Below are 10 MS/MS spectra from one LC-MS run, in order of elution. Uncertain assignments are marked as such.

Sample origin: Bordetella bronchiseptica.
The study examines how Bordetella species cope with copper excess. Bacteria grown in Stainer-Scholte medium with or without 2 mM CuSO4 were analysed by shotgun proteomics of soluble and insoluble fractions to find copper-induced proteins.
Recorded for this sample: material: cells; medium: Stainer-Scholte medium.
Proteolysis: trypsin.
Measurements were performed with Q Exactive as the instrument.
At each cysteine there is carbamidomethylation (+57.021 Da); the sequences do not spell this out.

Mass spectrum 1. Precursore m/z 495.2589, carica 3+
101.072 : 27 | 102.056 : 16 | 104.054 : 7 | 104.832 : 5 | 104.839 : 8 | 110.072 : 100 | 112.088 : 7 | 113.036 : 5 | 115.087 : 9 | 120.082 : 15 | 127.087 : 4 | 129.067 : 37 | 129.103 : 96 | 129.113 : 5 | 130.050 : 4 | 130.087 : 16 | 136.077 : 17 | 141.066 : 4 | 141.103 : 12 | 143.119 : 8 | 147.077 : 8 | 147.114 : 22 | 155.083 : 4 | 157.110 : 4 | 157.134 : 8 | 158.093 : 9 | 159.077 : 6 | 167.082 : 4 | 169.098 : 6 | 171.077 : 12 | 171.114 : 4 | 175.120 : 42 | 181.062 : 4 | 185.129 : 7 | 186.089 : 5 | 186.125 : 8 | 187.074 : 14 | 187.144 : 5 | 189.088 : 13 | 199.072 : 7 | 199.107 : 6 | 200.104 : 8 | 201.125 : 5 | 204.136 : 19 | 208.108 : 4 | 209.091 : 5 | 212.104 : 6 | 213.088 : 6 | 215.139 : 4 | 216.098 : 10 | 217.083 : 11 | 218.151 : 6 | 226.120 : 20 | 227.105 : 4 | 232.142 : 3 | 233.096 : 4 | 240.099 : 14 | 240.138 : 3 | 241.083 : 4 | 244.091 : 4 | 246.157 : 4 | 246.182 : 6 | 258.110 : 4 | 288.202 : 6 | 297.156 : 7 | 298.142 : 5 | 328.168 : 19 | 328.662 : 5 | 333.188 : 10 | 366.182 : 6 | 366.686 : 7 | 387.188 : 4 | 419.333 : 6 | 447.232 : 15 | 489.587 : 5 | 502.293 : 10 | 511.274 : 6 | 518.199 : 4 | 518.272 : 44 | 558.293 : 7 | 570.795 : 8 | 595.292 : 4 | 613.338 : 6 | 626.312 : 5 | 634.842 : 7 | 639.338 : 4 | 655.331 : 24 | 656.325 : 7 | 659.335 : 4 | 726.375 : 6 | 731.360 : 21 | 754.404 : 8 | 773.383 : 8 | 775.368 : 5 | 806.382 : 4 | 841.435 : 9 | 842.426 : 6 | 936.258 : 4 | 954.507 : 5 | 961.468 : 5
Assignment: TNKGELSVHANSAR (very high, 99%)
Elemental formula: C60H102N22O22
Matched peaks:
H immonium	110.072
y5	518.272
y1	175.120
y6	655.331
y6²⁺	328.168
E immonium	102.056
y4	447.232
b2	216.098
y3	333.188
y8	841.435
y1-NH3	158.093
y7	754.404
y11²⁺	570.795
y12²⁺	634.842
R-NH3 immonium	112.088
b2-NH3	199.072
y9	954.507
R immonium	129.113
precursor-NH3³⁺	489.587
b6-NH3	626.312
int GELS	387.188
y2	246.157
y1-H2O	157.110

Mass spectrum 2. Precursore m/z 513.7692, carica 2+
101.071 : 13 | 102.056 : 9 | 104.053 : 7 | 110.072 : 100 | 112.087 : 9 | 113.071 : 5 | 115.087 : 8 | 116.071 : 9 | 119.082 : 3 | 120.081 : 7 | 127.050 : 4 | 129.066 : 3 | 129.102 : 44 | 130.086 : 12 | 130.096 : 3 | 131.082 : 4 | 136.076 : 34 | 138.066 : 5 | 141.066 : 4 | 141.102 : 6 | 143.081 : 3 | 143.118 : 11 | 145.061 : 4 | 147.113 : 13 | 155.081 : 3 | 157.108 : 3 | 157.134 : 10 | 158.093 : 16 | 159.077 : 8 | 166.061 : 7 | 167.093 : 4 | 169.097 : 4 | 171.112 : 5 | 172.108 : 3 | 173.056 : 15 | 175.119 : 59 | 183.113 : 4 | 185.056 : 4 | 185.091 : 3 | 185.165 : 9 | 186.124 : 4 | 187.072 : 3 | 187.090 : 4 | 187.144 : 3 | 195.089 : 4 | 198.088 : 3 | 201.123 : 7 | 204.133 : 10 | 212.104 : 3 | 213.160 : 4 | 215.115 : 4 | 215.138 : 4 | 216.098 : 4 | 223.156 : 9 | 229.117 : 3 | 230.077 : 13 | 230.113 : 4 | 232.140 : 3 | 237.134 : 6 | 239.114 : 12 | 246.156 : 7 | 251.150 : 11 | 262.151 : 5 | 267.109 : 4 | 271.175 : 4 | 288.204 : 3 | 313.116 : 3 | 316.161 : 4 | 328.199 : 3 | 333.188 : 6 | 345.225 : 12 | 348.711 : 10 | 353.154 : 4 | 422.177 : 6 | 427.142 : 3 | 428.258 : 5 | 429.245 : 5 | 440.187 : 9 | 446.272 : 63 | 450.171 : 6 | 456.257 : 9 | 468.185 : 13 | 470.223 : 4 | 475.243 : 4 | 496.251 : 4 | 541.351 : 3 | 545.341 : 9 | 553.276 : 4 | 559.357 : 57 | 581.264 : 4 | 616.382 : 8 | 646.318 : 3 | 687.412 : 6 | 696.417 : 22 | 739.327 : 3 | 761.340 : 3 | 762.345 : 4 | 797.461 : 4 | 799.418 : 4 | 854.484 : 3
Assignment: DGGTHLTGLR (very high, 99%)
Elemental formula: C42H71N15O15
Matched peaks:
H immonium	110.072
y4	446.272
y1	175.119
y5	559.357
y6	696.417
y1-NH3	158.093
b2	173.056
b5	468.185
b3	230.077
y3	345.225
int TH	239.114
int HL	251.150
int GL-CO	143.118
y6²⁺	348.711
R-NH3 immonium	112.087
a5	440.187
y9²⁺	456.257
int HL-CO	223.156
int GT	159.077
b5-H2O	450.171
int GL	171.112
y4-H2O	428.258
y4-NH3	429.245
int GGT	216.098
a2	145.061
y7	797.461
b6	581.264
a6	553.276
int GT-CO	131.082
int LT	215.138
y2-NH3	271.175
int GGTH	353.154
int GT-H2O	141.066
y8	854.484
int LT-CO	187.144
b4-H2O	313.116
y5-H2O	541.351
y2	288.204
y3-NH3	328.199
y1-H2O	157.108
int GGT-H2O	198.088
Likely also present: VHTHYSQAAVITGR [z=3] - y2 232.140, b2 237.134, y3 333.188, b4 475.243, y5 545.341, y6 616.382, y7 687.412

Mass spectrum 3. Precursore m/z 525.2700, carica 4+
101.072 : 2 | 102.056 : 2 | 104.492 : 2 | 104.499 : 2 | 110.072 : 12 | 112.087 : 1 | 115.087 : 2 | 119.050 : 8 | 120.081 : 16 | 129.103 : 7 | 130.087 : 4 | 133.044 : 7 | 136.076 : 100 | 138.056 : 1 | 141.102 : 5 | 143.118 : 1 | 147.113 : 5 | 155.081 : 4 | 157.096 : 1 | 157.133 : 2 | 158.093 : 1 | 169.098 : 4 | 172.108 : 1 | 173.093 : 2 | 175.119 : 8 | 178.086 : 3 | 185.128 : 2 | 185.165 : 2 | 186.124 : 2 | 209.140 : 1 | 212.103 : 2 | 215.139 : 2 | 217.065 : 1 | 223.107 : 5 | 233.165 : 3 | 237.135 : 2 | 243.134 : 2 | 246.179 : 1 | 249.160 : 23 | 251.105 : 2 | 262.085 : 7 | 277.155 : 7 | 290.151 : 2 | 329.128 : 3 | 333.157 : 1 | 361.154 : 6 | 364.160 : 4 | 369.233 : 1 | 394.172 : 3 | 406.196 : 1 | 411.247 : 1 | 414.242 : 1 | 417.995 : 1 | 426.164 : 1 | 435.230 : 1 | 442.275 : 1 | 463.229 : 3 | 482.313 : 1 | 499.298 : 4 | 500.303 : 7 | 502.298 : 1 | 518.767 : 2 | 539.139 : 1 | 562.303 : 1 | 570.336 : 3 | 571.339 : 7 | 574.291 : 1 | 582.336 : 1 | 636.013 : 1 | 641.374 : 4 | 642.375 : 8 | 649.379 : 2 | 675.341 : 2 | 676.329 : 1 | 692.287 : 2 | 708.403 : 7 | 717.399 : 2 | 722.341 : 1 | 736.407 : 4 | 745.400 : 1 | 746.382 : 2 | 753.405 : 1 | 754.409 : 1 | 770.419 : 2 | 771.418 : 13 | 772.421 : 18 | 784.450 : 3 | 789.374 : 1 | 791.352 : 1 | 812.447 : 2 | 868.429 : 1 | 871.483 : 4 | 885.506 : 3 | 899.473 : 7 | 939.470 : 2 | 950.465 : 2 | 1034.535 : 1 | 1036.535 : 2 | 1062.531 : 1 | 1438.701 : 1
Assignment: YSGIRPAPGYPACPEHVVK (very high, 99%)
Elemental formula: C95H144N26O26S
Matched peaks:
Y immonium	136.076
H immonium	110.072
C(cam) immonium	133.044
y1-H2O	129.103
y6	708.403
b9	899.473
y1	147.113
a2	223.107
a9	871.483
int PEH	364.160
y1-NH3	130.087
int PEHV	463.229
int PAC	329.128
int PACPEH	692.287
y8	939.470
y9²⁺	518.767
E immonium	102.056
y7³⁺	290.151
b2	251.105
y9	1036.535
b10	1062.531
int PEHVV	562.303
y7	868.429
b7	745.400
y4	482.313
R-NH3 immonium	112.087
y2	246.179
Likely also present: YLEAAGGPLR [z=2] - y1 175.119, b2 277.155, b3 406.196, y4 442.275, y5 499.298, y6 570.336, y7 641.374, y8 770.419

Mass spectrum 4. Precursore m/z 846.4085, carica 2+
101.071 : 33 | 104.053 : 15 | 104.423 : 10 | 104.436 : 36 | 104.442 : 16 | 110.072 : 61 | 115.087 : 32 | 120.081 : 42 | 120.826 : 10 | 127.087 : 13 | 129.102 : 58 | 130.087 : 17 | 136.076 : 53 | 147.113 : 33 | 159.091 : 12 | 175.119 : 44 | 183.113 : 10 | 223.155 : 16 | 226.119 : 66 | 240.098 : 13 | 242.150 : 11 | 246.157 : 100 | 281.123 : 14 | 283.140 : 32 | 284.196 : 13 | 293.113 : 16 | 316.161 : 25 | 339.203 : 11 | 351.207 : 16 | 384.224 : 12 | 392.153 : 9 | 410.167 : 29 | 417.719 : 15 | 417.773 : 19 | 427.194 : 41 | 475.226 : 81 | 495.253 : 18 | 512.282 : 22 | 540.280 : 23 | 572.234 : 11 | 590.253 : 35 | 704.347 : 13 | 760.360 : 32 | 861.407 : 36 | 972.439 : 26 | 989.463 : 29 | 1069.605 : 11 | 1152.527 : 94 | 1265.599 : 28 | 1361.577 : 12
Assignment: SGGPQIYQTGLDGGDAR (high, 90%)
Elemental formula: C70H110N22O27
Matched peaks:
y2	246.157
y11	1152.527
y5	475.226
int PQ	226.119
Y immonium	136.076
y1	175.119
b5	427.194
y9	861.407
y6	590.253
Q immonium	101.071
y8	760.360
int GPQ	283.140
b10	989.463
b5-NH3	410.167
b10-NH3	972.439
b6	540.280
a6	512.282
b4-H2O	281.123
int PQI	339.203
int QI	242.150

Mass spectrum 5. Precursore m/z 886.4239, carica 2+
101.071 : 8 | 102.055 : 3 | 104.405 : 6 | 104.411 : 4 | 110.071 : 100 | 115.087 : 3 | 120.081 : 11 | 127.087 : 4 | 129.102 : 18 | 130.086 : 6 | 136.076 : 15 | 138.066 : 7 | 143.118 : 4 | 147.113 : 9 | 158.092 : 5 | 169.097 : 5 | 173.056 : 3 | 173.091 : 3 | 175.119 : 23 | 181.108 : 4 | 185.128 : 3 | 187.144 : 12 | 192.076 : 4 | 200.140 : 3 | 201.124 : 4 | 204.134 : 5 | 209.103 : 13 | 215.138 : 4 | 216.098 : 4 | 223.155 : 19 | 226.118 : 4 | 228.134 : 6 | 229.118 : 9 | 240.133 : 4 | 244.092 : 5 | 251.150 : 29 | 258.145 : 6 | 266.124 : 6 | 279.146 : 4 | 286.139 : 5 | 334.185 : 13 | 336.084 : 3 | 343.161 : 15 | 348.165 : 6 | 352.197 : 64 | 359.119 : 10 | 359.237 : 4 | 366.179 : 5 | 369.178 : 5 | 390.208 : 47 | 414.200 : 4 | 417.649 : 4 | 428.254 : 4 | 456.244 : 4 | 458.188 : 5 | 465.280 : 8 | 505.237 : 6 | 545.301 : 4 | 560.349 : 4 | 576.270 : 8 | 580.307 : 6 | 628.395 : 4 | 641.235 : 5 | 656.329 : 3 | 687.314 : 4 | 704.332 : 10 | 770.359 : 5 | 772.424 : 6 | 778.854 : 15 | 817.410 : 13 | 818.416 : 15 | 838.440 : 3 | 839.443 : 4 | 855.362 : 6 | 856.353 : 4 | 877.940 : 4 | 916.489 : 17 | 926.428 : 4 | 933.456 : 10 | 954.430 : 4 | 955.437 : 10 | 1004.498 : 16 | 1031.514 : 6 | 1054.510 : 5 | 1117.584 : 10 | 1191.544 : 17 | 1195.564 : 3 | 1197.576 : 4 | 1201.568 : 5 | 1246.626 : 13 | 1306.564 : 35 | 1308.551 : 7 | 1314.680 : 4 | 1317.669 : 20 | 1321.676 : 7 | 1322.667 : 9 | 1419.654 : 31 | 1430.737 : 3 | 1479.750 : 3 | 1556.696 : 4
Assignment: TLHLDCDVLQADGGTR via the M+1 peak (high, 90%); GDADVLFVHDQVAEEK (very low, 5%)
The fragments do not clearly separate these candidates.
Elemental formula: C72H119N23O27S
Matched peaks, taking the likeliest candidate:
H immonium	110.071
b3	352.197
y4	390.208
y12	1306.564
y13	1419.654
int LH	251.150
y1	175.119
int LH-CO	223.155
y11	1191.544
y9	916.489
y8 M+1	818.416
y14²⁺	778.854
y8	817.410
b3-H2O	334.185
a2	187.144
b8 M+1	955.437
y7	704.332
int LD	229.118
b4	465.280
y6	576.270
Q immonium	101.071
b5	580.307
y10	1031.514
y5	505.237
b7	855.362
y14-NH3²⁺	770.359
y1-NH3	158.092
int ADG	244.092
int HLD	366.179
int LD-CO	201.124
y14	1556.696
b8	954.430
y7-NH3	687.314
b2	215.138
int GGT	216.098
b10	1195.564
int DG	173.056
Likely also present: GGLDLAELADEEEKKR [z=2] - b3 228.134, b4 343.161, b5 456.244, y4 560.349, y7 933.456, y8 1004.498, y9 1117.584, y10 1246.626, y12 1430.737

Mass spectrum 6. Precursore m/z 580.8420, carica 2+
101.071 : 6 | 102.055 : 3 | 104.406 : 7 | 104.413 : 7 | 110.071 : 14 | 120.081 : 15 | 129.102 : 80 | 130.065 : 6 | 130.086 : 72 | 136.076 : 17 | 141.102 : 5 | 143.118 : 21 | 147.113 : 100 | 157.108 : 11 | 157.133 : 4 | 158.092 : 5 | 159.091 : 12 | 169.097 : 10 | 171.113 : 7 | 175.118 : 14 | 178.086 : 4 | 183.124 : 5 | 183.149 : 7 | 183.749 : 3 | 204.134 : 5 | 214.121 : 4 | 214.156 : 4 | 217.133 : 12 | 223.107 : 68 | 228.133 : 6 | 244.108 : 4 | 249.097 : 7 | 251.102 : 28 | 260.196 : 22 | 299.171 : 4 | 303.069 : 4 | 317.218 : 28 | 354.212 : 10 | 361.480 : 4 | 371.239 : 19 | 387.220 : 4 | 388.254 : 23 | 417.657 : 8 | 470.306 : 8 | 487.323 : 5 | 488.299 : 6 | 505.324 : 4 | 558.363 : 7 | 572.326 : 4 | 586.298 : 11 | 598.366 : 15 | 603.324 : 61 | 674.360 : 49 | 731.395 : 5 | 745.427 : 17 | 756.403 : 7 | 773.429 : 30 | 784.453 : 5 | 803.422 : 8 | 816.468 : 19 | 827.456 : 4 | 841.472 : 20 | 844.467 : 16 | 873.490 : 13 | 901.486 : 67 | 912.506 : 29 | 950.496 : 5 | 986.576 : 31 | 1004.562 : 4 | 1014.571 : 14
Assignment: RALFDAVAGLK (very high, 99%)
Elemental formula: C53H89N15O14
Matched peaks:
y1	147.113
y1-H2O	129.102
y1-NH3	130.086
b9	901.486
b5	603.324
b6	674.360
a10	986.576
b7	773.429
y3	317.218
y4	388.254
y2	260.196
int AV-CO	143.118
a8	816.468
b8	844.467
F immonium	120.081
b10	1014.571
a9	873.490
b5-NH3	586.298
y8-NH3	803.422
y6	558.363
int AV	171.113
b7-NH3	756.403
int VAG	228.133
b4	488.299
y5	487.323
b7²⁺	387.220
int AVAG	299.171
precursor-NH3²⁺	572.326
Likely also present: SYAGWQVPVR [z=2] - y1 175.118, b2 251.102, y3 371.239, y4 470.306, y5 598.366, y8 912.506

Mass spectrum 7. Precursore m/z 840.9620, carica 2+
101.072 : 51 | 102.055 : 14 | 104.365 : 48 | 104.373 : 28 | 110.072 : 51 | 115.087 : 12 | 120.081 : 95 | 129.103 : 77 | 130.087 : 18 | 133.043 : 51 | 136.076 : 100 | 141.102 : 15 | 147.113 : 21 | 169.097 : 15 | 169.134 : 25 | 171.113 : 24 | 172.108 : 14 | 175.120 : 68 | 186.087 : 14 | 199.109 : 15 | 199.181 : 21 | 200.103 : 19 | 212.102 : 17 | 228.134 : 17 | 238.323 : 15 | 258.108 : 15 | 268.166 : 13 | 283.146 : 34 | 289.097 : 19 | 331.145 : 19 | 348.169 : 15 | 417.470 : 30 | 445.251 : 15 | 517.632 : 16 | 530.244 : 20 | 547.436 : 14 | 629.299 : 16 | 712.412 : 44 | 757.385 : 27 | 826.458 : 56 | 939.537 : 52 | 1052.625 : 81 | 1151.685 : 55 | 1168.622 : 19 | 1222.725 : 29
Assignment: LGCQAVLLNPAVQAAR (very high, 99%)
Elemental formula: C72H125N23O21S
Matched peaks:
y10	1052.625
y1	175.120
y8	826.458
y11	1151.685
y9	939.537
C(cam) immonium	133.043
Q immonium	101.072
y7	712.412
y12	1222.725
b2	171.113
b5	530.244
b3	331.145
b6	629.299
y4	445.251
int PAV	268.166

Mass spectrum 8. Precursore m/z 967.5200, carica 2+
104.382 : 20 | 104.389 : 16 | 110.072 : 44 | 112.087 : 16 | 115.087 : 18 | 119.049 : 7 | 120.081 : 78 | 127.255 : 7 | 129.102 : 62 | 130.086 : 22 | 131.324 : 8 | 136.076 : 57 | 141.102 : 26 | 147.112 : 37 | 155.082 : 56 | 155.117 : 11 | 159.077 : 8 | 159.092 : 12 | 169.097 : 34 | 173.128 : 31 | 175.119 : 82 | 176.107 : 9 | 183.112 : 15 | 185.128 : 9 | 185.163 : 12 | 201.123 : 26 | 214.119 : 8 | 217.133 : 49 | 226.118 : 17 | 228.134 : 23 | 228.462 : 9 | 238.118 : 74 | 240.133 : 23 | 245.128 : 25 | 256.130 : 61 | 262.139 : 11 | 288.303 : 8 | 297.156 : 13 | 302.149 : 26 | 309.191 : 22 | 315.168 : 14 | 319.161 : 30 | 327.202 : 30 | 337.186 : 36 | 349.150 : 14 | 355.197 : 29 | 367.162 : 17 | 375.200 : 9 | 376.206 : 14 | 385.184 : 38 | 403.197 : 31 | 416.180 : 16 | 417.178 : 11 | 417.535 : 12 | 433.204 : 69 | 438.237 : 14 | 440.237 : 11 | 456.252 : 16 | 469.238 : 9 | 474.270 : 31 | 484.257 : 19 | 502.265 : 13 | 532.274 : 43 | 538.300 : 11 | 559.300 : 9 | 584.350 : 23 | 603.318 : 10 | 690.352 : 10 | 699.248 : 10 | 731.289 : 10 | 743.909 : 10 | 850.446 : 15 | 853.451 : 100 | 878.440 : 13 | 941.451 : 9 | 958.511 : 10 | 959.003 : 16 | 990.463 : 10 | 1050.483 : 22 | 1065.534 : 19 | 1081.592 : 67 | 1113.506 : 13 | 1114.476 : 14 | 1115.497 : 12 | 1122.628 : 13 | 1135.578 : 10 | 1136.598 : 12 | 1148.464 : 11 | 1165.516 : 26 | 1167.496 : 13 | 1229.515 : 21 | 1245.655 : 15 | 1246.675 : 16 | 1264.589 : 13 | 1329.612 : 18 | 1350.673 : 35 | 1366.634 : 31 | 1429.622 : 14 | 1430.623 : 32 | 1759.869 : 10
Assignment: GGISLRPGDGVIHSWLNR (high, 90%)
Elemental formula: C85H136N28O24
Matched peaks:
b9	853.451
y1	175.119
y9	1081.592
H immonium	110.072
y12	1350.673
b6	584.350
b3	228.134
precursor-NH3²⁺	959.003
R-NH3 immonium	112.087
b4	315.168
b4-H2O	297.156
b12	1122.628
W immonium	159.092
precursor-H2O²⁺	958.511

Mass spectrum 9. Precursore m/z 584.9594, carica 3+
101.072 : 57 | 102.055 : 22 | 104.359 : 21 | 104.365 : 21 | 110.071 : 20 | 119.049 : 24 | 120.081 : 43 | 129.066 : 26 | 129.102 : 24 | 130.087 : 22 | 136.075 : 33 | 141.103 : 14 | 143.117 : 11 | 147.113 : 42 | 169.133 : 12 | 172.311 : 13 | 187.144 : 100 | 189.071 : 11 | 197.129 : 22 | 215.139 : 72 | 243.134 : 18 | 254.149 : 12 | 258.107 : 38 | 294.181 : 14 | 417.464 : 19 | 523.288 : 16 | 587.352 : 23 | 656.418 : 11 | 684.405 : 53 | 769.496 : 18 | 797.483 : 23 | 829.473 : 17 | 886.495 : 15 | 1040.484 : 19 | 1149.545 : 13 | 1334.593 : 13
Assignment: TIAGEIQPM[Oxidation]LCGTAFK (high, 90%)
Elemental formula: C76H125N19O24S2
Matched peaks:
a2	187.144
b2	215.139
Q immonium	101.072
F immonium	120.081
y1	147.113
int AGE	258.107
y1-H2O	129.102
E immonium	102.055
b2-H2O	197.129
y1-NH3	130.087
y9	1040.484
y5	523.288
y2	294.181

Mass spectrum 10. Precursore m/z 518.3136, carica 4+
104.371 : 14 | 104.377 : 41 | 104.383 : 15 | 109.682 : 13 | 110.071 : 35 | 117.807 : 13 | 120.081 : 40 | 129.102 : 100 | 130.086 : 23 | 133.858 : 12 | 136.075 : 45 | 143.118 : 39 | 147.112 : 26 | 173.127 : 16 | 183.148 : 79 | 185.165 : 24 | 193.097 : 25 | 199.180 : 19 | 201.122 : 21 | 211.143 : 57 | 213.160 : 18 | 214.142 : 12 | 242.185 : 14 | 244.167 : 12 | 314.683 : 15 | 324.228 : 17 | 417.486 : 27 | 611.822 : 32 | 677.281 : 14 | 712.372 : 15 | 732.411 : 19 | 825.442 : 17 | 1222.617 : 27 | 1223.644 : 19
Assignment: LGLPLILKPPHEGSTVGITK (low, 60%); something unlisted (low, 40%)
Matched peaks:
y1-H2O	129.102
a2	143.118
H immonium	110.071
y12²⁺	611.822
y1	147.112
y1-NH3	130.086
y4-NH3²⁺	201.122
y14²⁺	732.411
int LPL	324.228